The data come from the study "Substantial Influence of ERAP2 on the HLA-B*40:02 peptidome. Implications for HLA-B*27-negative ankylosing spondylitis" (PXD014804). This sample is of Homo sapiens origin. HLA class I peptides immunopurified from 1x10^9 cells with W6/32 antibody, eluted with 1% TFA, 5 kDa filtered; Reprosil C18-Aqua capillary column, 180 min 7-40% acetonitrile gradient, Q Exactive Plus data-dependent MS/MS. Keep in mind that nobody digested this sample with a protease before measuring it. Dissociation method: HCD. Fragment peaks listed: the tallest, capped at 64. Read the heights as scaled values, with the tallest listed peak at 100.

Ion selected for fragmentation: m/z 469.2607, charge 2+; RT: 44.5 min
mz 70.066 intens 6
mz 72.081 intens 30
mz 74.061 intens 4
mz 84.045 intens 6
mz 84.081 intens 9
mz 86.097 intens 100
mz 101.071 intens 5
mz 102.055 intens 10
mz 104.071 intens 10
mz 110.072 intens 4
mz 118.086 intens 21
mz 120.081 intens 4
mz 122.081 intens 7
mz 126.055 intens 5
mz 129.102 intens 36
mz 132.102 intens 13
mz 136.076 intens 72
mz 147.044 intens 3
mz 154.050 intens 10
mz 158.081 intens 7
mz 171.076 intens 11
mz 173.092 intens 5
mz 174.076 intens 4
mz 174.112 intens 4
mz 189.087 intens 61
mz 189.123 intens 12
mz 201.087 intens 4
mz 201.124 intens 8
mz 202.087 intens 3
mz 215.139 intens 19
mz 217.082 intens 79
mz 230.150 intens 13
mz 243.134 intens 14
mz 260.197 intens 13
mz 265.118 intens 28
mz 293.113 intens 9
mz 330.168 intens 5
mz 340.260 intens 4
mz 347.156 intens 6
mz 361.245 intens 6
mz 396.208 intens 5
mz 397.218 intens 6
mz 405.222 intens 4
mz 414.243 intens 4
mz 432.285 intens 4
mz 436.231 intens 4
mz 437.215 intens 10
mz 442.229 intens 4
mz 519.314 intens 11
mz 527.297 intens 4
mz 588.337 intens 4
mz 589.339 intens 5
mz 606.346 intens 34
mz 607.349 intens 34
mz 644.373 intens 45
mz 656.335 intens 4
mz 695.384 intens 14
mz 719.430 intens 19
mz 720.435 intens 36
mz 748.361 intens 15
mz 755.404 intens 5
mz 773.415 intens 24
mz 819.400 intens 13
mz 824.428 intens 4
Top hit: LEAQVHQL [98%]
Mods: none
Chemical formula: C41H68N12O13
Monoisotopic mass: 936.5029 Da
Precursor mass error: +4.2 ppm
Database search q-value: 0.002
Protein: TNF receptor-associated factor 5 (TRAF5, O00463)
Order taken from the database: A3-Q4, H6-Q7
Assigned peaks:
86.097	immonium L/I
72.081	immonium V
215.139	a2
243.134	b2
695.384	y6
132.102	y1
102.055	immonium E
397.218	y3
84.045	immonium E-H2O
101.071	immonium Q
110.072	immonium H
824.428	y7
436.231	int(AQVH)
442.229	b4
Further peaks fit a co-eluting peptide: SEISSATKL [z=2] - b2 217.082, y2 260.197, b3 330.168, y3 361.245, y5 519.314, y6 606.346, y7 719.430